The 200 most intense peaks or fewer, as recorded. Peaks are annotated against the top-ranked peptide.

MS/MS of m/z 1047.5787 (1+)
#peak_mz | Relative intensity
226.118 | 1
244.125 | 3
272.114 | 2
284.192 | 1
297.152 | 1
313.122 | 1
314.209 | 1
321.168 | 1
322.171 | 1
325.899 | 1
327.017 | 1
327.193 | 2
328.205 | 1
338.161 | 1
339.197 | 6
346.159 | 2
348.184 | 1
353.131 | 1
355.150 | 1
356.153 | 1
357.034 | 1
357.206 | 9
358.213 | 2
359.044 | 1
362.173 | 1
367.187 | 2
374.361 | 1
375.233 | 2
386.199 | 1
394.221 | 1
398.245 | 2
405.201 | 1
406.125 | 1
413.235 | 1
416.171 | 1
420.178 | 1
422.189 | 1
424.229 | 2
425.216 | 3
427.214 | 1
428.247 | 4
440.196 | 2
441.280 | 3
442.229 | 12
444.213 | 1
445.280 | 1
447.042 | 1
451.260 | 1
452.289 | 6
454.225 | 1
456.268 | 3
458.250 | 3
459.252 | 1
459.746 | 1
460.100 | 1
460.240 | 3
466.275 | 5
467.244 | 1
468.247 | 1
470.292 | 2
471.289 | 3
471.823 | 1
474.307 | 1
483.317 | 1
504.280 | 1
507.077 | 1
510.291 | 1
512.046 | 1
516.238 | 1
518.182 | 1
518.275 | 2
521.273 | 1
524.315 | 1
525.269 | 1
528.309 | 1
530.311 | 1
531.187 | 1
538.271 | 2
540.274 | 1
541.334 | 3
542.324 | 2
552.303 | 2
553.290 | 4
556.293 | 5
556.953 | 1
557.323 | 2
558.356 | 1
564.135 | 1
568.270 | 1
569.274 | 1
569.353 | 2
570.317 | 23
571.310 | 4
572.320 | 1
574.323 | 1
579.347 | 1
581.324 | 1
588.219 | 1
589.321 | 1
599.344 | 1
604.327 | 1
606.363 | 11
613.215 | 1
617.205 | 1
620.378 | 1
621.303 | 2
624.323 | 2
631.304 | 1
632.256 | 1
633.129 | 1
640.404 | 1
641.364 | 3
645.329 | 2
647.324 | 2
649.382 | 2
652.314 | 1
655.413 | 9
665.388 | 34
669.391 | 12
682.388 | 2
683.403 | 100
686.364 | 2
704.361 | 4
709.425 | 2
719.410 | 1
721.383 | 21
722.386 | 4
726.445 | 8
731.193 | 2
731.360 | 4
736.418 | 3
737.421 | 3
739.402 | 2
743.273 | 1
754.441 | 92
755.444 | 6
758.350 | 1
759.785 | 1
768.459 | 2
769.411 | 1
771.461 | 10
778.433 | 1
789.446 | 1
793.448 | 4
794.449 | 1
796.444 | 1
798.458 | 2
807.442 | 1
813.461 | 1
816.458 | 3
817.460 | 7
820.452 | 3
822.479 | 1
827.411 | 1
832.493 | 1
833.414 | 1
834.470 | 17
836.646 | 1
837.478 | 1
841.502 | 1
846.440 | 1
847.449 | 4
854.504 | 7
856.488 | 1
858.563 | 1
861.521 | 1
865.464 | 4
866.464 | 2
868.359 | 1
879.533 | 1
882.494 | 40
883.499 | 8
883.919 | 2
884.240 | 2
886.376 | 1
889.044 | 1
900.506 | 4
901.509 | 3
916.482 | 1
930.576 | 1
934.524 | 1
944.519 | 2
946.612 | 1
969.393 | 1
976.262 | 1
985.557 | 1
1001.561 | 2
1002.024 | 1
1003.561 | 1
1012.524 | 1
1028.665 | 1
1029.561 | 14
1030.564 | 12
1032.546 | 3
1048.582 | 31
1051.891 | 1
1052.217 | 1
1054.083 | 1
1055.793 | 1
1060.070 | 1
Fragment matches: 606.363 is y5, 721.383 is y6, 834.470 is y7, 327.193 is b3, 442.229 is b4, 570.317 is b5, 683.403 is b6, 754.441 is b7, 882.494 is b8, 589.321 is y5-NH3, 704.361 is y6-NH3, 816.458 is y7-H2O, 817.460 is y7-NH3, 916.482 is y8-NH3, 424.229 is b4-H2O, 552.303 is b5-H2O, 553.290 is b5-NH3, 665.388 is b6-H2O, 736.418 is b7-H2O, 865.464 is b8-NH3, 542.324 is a5, 655.413 is a6, 726.445 is a7, 854.504 is a8, 1029.561 is prec-H2O, 244.125 is internal-DK, 357.206 is internal-IDK, 428.247 is internal-DKLA, 441.280 is internal-KLAQ, 470.292 is internal-IDKL, 358.213 is internal-IDK isotope, 722.386 is y6 isotope, 737.421 is b7-H2O isotope, 755.444 is b7 isotope, 866.464 is b8-NH3 isotope, 883.499 is b8 isotope, 1030.564 is prec-H2O isotope
Peptide call: NVIDKLAQF
Confidence: near certain, 99%
Modified residues: none
Theoretical neutral mass: 1046.5760 Da
Precursor error: -4.4 ppm
Intensity explained: 63%
Backbone bonds with an ion: 7 of 8
From protein: Calcium homeostasis endoplasmic reticulum protein (CHERP, Q8IWX8)
Protein positions: 14-22
Neutral mass: 1046.571 Da
Residues whose order the peaks leave open: N1-V2

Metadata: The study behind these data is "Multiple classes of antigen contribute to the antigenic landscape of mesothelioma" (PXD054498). Sample source (organism): Homo sapiens. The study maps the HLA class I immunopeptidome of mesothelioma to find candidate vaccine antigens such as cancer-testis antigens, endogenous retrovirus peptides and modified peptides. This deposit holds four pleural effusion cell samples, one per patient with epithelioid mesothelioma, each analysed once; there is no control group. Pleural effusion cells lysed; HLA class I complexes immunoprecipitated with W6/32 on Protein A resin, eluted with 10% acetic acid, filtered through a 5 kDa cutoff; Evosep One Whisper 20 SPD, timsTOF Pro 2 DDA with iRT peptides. Experimental condition: material: pleural effusion cells; clinical group: epithelioid malignant pleural mesothelioma; extract: HLA class I peptides (W6/32 immunoprecipitation). Digestion enzyme: none used. The instrument in this experiment was Bruker Daltonics timsTOF series.